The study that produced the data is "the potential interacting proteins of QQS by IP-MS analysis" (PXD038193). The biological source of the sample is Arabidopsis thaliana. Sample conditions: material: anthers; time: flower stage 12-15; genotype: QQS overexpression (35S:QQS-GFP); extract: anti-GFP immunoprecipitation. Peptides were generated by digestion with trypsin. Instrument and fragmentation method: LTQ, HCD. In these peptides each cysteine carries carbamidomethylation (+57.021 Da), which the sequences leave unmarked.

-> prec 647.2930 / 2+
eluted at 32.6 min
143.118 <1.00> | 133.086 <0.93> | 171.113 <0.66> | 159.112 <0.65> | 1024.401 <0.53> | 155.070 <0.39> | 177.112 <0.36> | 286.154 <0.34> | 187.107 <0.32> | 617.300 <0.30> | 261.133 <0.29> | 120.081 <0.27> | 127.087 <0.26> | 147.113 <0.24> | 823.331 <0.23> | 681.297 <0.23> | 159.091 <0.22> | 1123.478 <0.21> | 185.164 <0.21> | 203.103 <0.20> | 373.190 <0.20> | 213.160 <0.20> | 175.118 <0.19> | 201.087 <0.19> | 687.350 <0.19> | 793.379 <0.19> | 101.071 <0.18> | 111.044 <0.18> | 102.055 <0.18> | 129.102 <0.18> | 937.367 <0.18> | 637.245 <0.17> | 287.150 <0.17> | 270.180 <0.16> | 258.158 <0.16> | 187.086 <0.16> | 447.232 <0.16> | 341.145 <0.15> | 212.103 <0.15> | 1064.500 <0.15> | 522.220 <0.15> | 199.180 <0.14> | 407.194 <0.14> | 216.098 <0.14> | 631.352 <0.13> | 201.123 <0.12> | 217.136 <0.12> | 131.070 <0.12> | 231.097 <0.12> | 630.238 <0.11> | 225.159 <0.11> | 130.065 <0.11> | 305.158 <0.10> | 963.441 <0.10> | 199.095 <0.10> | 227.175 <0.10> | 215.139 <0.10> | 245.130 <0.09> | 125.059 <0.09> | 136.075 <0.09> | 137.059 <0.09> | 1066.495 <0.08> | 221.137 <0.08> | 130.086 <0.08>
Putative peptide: GIVSNWDDMEK
Assignment confidence: 0.99
Modified residues: none; Mass error: +0.6 ppm; Explained intensity: 31%; Backbone bonds with an ion: 8 of 10; Cleavage: one end was not made by the enzyme; Stretches of unproven order: G1-I2, M9-E10
Assignments:
143.118 <1.00> "a2" | 133.086 <0.93> "unassigned" | 171.113 <0.66> "b2" | 159.112 <0.65> "unassigned" | 1024.401 <0.53> "y8" | 155.070 <0.39> "unassigned" | 177.112 <0.36> "unassigned" | 286.154 <0.34> "unassigned" | 187.107 <0.32> "unassigned" | 617.300 <0.30> "unassigned" | 261.133 <0.29> "unassigned" | 120.081 <0.27> "unassigned" | 127.087 <0.26> "unassigned" | 147.113 <0.24> "y1" | 823.331 <0.23> "y6" | 681.297 <0.23> "unassigned" | 159.091 <0.22> "Imm-W" | 1123.478 <0.21> "y9" | 185.164 <0.21> "unassigned" | 203.103 <0.20> "unassigned" | 373.190 <0.20> "unassigned" | 213.160 <0.20> "unassigned" | 175.118 <0.19> "unassigned" | 201.087 <0.19> "unassigned" | 687.350 <0.19> "unassigned" | 793.379 <0.19> "unassigned" | 101.071 <0.18> "unassigned" | 111.044 <0.18> "unassigned" | 102.055 <0.18> "Imm-E" | 129.102 <0.18> "y1-H2O" | 937.367 <0.18> "y7" | 637.245 <0.17> "y5" | 287.150 <0.17> "unassigned" | 270.180 <0.16> "b3" | 258.158 <0.16> "unassigned" | 187.086 <0.16> "unassigned" | 447.232 <0.16> "unassigned" | 341.145 <0.15> "unassigned" | 212.103 <0.15> "unassigned" | 1064.500 <0.15> "unassigned" | 522.220 <0.15> "y4" | 199.180 <0.14> "unassigned" | 407.194 <0.14> "y3" | 216.098 <0.14> "unassigned" | 631.352 <0.13> "unassigned" | 201.123 <0.12> "unassigned" | 217.136 <0.12> "unassigned" | 131.070 <0.12> "unassigned" | 231.097 <0.12> "unassigned" | 630.238 <0.11> "unassigned" | 225.159 <0.11> "unassigned" | 130.065 <0.11> "unassigned" | 305.158 <0.10> "unassigned" | 963.441 <0.10> "unassigned" | 199.095 <0.10> "unassigned" | 227.175 <0.10> "unassigned" | 215.139 <0.10> "unassigned" | 245.130 <0.09> "unassigned" | 125.059 <0.09> "unassigned" | 136.075 <0.09> "unassigned" | 137.059 <0.09> "unassigned" | 1066.495 <0.08> "unassigned" | 221.137 <0.08> "unassigned" | 130.086 <0.08> "y1-NH3"